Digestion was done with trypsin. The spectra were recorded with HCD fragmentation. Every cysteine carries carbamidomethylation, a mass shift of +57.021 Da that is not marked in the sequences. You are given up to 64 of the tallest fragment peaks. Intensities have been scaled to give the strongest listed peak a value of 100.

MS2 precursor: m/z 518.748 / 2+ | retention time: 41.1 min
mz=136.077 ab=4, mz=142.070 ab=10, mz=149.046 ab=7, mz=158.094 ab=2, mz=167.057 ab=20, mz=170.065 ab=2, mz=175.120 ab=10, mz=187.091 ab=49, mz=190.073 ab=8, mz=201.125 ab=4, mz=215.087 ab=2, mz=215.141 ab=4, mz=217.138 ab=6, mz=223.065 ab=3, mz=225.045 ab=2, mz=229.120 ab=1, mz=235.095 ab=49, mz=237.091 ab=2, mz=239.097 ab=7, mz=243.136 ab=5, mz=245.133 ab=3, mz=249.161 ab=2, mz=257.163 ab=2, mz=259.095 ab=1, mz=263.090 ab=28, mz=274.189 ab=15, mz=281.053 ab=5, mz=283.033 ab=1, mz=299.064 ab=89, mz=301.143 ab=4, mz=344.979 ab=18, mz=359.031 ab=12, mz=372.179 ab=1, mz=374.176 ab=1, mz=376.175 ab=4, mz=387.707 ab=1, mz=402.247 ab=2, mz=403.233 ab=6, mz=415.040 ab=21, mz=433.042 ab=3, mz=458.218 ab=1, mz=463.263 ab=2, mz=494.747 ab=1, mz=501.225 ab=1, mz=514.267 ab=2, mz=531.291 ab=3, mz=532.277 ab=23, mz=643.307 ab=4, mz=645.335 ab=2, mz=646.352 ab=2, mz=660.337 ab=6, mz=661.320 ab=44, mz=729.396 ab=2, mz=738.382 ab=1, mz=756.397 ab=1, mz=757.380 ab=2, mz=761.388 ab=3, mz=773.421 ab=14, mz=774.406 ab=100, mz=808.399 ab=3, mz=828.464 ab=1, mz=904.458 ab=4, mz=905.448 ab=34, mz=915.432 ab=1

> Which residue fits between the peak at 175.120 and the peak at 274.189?
Here the gap is 99.069, a match for valine (V) with its residue mass of 99.068.

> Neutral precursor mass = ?
That works out to 1035.481 Da: (m/z − 1.00728) × 2.

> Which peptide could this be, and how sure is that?
* MMLEEQ(+0.98)VR, 99%

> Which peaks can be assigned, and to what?
158.094  y_1-NH3
175.120  y_1
201.125  internal Q(+0.98)V-CO
215.141  internal LE-CO
217.138  internal ML-CO
229.120  internal Q(+0.98)V
235.095  a_2
243.136  internal LE
245.133  internal ML
257.163  y_2-NH3
259.095  internal EE
263.090  b_2
274.189  y_2
372.179  internal LEE
374.176  internal MLE
376.175  b_3
387.707  y_6(2+)
403.233  y_3
501.225  internal LEEQ(+0.98)
514.267  y_4-H2O
532.277  y_4
643.307  y_5-H2O
661.320  y_5
756.397  y_6-H2O
757.380  y_6-NH3
774.406  y_6
905.448  y_7